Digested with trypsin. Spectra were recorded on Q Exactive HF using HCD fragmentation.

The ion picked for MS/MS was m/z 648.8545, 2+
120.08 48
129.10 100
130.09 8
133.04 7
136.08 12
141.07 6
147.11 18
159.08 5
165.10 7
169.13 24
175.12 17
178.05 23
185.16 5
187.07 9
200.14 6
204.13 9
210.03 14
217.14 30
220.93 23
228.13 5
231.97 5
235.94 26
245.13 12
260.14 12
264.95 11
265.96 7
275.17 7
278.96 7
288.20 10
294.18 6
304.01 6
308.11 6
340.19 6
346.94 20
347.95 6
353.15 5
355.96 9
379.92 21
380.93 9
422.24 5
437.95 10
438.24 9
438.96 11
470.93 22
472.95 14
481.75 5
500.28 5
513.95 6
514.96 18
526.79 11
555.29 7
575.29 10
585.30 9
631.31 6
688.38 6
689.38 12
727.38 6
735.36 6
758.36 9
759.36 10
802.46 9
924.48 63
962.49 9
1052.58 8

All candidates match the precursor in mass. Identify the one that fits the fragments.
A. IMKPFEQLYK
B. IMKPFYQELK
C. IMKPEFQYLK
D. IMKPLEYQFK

D, sequence IMKPLEYQFK. Matching b and y ions: 5 for A, 5 for B, 5 for C and 9 for D.

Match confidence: confident
Peak annotations:
y1: 147.11
y2: 294.18
y3: 422.24
y4: 585.30
y7: 924.48
y8: 1052.58
y8^2+: 526.79
b2: 245.13
b7^2+: 438.24
y1-H2O: 129.10
y1-NH3: 130.09
a2: 217.14
int. PLE: 340.19
int. PLEYQ: 631.31
imm(F): 120.08
imm(Y): 136.08